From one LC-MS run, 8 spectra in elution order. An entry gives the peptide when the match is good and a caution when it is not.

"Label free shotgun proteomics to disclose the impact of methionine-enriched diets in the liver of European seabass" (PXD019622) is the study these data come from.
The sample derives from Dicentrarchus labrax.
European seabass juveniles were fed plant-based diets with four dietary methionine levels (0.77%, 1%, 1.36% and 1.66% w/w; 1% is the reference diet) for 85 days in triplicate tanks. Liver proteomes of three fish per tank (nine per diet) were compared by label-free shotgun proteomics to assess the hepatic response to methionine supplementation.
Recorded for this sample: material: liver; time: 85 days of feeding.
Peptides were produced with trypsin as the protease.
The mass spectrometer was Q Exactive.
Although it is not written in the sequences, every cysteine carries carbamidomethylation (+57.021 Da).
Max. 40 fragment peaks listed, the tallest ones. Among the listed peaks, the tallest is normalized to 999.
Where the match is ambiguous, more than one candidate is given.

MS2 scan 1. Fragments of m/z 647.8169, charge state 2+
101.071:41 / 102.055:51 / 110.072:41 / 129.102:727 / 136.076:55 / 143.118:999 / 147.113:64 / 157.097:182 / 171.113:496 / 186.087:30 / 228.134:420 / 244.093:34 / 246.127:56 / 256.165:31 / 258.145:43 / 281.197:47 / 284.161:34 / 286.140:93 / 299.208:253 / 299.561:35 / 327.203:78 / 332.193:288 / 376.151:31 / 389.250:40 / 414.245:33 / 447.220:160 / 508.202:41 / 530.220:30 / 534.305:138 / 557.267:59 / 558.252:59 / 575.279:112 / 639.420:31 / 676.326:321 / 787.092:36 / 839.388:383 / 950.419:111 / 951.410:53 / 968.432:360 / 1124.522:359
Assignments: 147.113 y_1 +K | 332.193 y_3 +GQ | 447.220 y_4 +N[Deamidated] | 575.279 y_5 +Q | 676.326 y_6 +T | 839.388 y_7 +Y | 968.432 y_8 +E | 1124.522 y_10 +GV | 171.113 b_2 +AV | 228.134 b_3 +G | 327.203 b_4 +V | 129.102 y_1-H2O | 258.145 y_2-NH3 | 558.252 y_5-NH3 | 950.419 y_8-H2O | 951.410 y_8-NH3 | 143.118 a_2 | 299.208 a_4 | 157.097 int(VG) | 186.087 int(GQ) | 244.093 int(QN[Deamidated]) | 256.165 int(VGV) | 286.140 int(GVE) | 508.202 int(YTQN[Deamidated]) | 101.071 immonium Q | 102.055 immonium E | 136.076 immonium Y
Suggested sequence: AVGVEYTQN[Deamidated]GQK (very strong, 99%)
Formula: C55H87N15O21
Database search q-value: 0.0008
Precursor neutral mass: 1293.619 Da

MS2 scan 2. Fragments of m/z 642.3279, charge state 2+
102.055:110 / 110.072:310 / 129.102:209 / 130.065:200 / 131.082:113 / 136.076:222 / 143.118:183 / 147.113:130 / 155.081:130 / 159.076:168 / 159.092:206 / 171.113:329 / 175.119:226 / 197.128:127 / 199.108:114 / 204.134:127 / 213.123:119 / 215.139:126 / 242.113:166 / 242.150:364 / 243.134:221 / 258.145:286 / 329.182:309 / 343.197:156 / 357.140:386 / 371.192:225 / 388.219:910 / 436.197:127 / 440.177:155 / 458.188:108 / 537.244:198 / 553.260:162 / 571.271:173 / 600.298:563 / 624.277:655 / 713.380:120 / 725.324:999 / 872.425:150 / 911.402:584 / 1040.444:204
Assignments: 147.113 y_1 +K | 204.134 y_2 +G | 388.219 y_4 +PS | 600.298 y_6 +PD | 713.380 y_7 +I | 155.081 b_2 +PG | 242.113 b_3 +S | 357.140 b_4 +D | 458.188 b_5 +T | 571.271 b_6 +I | 129.102 y_1-H2O | 371.192 y_4-NH3 | 440.177 b_5-H2O | 553.260 b_6-H2O
Suggested sequence: PGSDTIIPDPSGK (very strong, 99%)
Formula: C55H90N14O21
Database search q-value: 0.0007
Precursor neutral mass: 1282.641 Da

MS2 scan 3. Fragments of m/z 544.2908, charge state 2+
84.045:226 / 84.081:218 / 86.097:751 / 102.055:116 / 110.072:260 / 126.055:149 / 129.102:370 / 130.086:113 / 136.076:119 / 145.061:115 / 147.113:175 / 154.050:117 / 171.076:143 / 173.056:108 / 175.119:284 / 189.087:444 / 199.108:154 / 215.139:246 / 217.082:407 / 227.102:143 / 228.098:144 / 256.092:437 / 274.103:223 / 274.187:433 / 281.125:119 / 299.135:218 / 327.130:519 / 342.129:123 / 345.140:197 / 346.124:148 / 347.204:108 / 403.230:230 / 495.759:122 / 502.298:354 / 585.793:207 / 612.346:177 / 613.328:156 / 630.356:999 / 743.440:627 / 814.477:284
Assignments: 175.119 y_1 +R | 274.187 y_2 +V | 403.230 y_3 +E | 502.298 y_4 +V | 630.356 y_5 +Q | 743.440 y_6 +I | 814.477 y_7 +A | 173.056 b_2 +N[Deamidated]G | 274.103 b_3 +T | 345.140 b_4 +A | 612.346 y_5-H2O | 613.328 y_5-NH3 | 256.092 b_3-H2O | 327.130 b_4-H2O | 145.061 a_2 | 84.045 immonium E-H2O | 86.097 immonium L/I | 102.055 immonium E
Suggested sequence: N[Deamidated]GTAIQVEVR (very strong, 99%)
Formula: C45H78N14O17
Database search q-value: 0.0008
Precursor neutral mass: 1086.567 Da

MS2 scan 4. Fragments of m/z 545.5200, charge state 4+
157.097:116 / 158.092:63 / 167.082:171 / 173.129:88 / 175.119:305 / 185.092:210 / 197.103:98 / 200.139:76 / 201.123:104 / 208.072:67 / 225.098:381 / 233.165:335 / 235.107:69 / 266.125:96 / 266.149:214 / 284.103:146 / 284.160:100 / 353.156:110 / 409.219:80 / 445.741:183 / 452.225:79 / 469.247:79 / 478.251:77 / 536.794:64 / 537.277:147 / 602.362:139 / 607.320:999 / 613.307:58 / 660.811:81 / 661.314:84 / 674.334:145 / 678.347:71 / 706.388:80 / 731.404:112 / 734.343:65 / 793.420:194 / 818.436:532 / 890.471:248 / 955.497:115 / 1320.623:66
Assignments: 175.119 y_1 +R | 602.362 y_5 | 731.404 y_6 +E | 818.436 y_7 +S | 955.497 y_8 +H | 478.251 y_8^2 | 1320.623 y_11 +N[Deamidated]SY | 660.811 y_11^2 | 734.343 y_12^2 +F | 613.307 b_5 | 158.092 y_1-NH3 | 469.247 y_8-H2O^2 | 233.165 a_2 | 353.156 int(SHQ) | 452.225 int(SHQV) | 661.314 y_11^2+i
Suggested sequence: FLSHQVFN[Deamidated]SYHSETNIVR (strong, 90%)
Formula: C98H143N27O30
Precursor neutral mass: 2178.051 Da

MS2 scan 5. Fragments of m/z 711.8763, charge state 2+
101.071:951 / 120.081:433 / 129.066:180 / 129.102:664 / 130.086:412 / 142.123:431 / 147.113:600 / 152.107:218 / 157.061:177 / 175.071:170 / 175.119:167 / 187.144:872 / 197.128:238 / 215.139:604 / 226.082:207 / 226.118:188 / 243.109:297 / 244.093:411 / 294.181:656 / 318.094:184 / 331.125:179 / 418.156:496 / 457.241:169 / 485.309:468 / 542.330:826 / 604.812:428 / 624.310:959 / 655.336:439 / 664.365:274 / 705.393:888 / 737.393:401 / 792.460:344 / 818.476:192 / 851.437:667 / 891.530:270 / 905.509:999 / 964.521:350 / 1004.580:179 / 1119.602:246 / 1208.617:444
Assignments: 175.119 y_1 +R | 624.310 y_6 | 737.393 y_7 +I | 851.437 y_8 +N | 964.521 y_9 +L | 215.139 b_2 +LT | 197.128 b_2-H2O | 187.144 a_2 | 101.071 immonium Q
Suggested sequence: LTN[Deamidated]QLNIGASAYR as its M+1 isotope (moderate, 70%); LTNQLNIGASAYR as its M+2 isotope (very weak, 15%); LTNQ[Deamidated]LNIGASAYR as its M+1 isotope (very weak, 5%)
A deamidated peptide is hard to tell from a heavier isotope of the unmodified one.
Precursor neutral mass: 1421.738 Da (M+1 peak)

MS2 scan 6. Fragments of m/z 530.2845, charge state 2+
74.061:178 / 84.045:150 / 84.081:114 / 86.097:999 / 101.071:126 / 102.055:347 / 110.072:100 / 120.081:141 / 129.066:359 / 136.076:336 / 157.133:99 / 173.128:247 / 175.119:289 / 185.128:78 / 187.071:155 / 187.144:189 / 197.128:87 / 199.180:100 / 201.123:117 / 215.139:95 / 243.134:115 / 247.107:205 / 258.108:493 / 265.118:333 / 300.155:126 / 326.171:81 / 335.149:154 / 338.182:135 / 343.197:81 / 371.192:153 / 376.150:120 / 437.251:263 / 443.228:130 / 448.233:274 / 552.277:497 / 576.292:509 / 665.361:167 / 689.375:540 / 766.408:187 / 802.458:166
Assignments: 175.119 y_1 +R | 335.149 y_2 +C | 448.233 y_3 +L | 576.292 y_4 +Q | 689.375 y_5 +L | 802.458 y_6 +L | 129.066 b_2 +AG | 258.108 b_3 +Q[Deamidated] | 371.192 b_4 +L | 101.071 a_2 | 343.197 a_4 | 187.071 int(GQ[Deamidated]) | 215.139 int(Q[Deamidated]L-CO) | 243.134 int(Q[Deamidated]L) | 300.155 int(GQ[Deamidated]L) | 84.045 immonium Q-NH3 | 86.097 immonium L/I
Suggested sequence: AGQ[Deamidated]LLQLCR (very strong, 99%)
Formula: C44H78N14O14S
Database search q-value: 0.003
Precursor neutral mass: 1058.554 Da

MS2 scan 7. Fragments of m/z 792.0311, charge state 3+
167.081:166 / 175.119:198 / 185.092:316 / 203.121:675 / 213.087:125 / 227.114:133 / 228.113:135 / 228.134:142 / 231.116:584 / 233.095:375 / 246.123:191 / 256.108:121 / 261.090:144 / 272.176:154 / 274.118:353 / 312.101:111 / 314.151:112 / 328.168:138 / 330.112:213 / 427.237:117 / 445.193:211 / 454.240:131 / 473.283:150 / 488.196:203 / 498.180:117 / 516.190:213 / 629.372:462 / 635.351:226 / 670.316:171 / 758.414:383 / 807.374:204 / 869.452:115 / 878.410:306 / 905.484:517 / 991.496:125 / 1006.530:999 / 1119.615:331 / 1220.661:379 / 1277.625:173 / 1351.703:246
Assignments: 227.114 y_2 +AH | 454.240 y_4 +IN | 670.316 y_6 +TD | 807.374 y_7 +H | 878.410 y_8 +A | 991.496 y_9 +I | 1277.625 y_12 +ANT | 261.090 b_2 +EM | 330.112 b_3-H2O | 516.190 b_4-H2O | 233.095 a_2
Suggested sequence: EMSWIADTYANTIAHTDINAH (strong, 90%)
Formula: C103H152N28O35S
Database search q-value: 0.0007
Precursor neutral mass: 2373.071 Da

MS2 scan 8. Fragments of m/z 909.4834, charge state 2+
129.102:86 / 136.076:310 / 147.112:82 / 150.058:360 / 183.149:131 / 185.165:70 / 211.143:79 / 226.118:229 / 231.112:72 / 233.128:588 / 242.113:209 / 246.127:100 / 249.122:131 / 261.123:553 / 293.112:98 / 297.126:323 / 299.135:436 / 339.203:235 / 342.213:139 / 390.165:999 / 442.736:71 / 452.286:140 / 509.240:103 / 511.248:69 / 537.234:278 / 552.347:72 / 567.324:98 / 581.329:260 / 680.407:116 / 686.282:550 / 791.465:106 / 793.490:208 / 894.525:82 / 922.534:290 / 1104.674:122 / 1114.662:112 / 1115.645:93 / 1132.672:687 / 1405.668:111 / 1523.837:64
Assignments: 150.058 y_1 +M | 297.126 y_2 +F | 686.282 y_5 +PYE | 342.213 b_3 +KNV | 567.324 b_5 +PQ | 680.407 b_6 +L | 793.490 b_7 +L | 922.534 b_8 +E | 1132.672 b_10 +PI | 226.118 b_2-NH3 | 1114.662 b_10-H2O | 1115.645 b_10-NH3 | 1104.674 a_10 | 339.203 int(PQL) | 390.165 int(PYE) | 452.286 int(PQLL) | 537.234 int(PYEF) | 581.329 int(PQLLE) | 136.076 immonium Y
Suggested sequence: KNVPQLLEPIPYEFM (very strong, 99%)
Formula: C86H132N18O23S
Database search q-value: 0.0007
Precursor neutral mass: 1816.952 Da